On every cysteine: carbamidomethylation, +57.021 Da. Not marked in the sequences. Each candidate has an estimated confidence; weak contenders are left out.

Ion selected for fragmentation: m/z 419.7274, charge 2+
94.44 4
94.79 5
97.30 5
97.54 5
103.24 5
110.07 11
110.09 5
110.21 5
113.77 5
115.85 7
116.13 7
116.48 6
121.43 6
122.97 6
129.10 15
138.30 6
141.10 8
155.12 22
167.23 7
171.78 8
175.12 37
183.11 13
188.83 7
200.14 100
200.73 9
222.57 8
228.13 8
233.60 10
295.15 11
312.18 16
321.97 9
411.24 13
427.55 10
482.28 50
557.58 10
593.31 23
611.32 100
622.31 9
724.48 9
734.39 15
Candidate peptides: {"NIEAVHR": "99%"}
Monoisotopic mass: 837.4457 Da
Matched intensity: 60%
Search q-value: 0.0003
Protein match: Uncharacterized protein (Fjoh_5038, A5F9T4)
Protein positions: 53-59
Taxon: Flavobacterium johnsoniae
Order taken from the database: N1-I2
Interpreted peaks:
94.44 4 ?
94.79 5 ?
97.30 5 ?
97.54 5 ?
103.24 5 ?
110.07 11 Imm-H
110.09 5 ?
110.21 5 ?
113.77 5 ?
115.85 7 ?
116.13 7 ?
116.48 6 ?
121.43 6 ?
122.97 6 ?
129.10 15 ?
138.30 6 ?
141.10 8 ?
155.12 22 ?
167.23 7 ?
171.78 8 ?
175.12 37 y1+
183.11 13 ?
188.83 7 ?
200.14 100 a2+
200.73 9 ?
222.57 8 ?
228.13 8 b2+
233.60 10 ?
295.15 11 y2-NH3+
312.18 16 y2+
321.97 9 ?
411.24 13 y3+
427.55 10 ?
482.28 50 y4+
557.58 10 ?
593.31 23 y5-H2O+
611.32 100 y5+
622.31 9 ?
724.48 9 ?
734.39 15 ?

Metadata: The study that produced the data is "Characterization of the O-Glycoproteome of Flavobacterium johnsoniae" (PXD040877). The sample was sourced from Flavobacterium johnsoniae UW101. Digestion enzyme: trypsin. Tandem mass spectra were obtained on Orbitrap Fusion Lumos.